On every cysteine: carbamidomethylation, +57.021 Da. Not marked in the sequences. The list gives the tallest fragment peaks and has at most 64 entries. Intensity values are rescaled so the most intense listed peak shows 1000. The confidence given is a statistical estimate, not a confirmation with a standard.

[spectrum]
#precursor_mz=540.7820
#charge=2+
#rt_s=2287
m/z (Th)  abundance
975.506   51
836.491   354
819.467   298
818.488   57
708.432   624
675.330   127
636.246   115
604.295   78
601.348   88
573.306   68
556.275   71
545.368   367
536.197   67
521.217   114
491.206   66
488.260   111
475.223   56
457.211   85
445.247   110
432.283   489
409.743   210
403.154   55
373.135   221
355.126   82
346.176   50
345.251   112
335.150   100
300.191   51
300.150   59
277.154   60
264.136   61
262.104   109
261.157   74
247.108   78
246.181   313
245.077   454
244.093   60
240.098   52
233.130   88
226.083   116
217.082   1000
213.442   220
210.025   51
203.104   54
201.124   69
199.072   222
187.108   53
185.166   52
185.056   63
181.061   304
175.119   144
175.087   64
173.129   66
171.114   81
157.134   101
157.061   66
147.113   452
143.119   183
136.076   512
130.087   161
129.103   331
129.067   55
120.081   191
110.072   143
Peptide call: DEQYLSVVK (confidence 0.99)
Molecular formula: C48H77N11O17
Theoretical neutral mass: 1079.5499 Da
Precursor error: -0.4 ppm
Bonds covered: 7 of 8
Source protein: Beta-galactosidase (si:dkey-224e22.2, A2BIK1)
Position in protein: 168-176
Organism: Danio rerio
Identified fragments: 129.103 y1-H2O, 130.087 y1-NH3, 136.076 immonium Y, 147.113 y1, 173.129 internal-LS-CO, 187.108 internal-SV, 201.124 internal-LS, 217.082 a2, 245.077 b2, 246.181 y2, 277.154 internal-YL, 300.191 internal-LSV, 345.251 y3, 355.126 b3-H2O, 373.135 b3, 409.743 y7-H2O++, 432.283 y4, 536.197 b4, 545.368 y5, 708.432 y6, 819.467 y7-NH3, 836.491 y7

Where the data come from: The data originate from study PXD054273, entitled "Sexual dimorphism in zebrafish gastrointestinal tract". The sample analysed here came from Danio rerio. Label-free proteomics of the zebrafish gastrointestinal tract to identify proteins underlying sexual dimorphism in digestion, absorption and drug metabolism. Sample conditions: material: gastrointestinal tract. Proteins were cut into peptides with trypsin. Spectra from Q Exactive HF, fragmentation method HCD.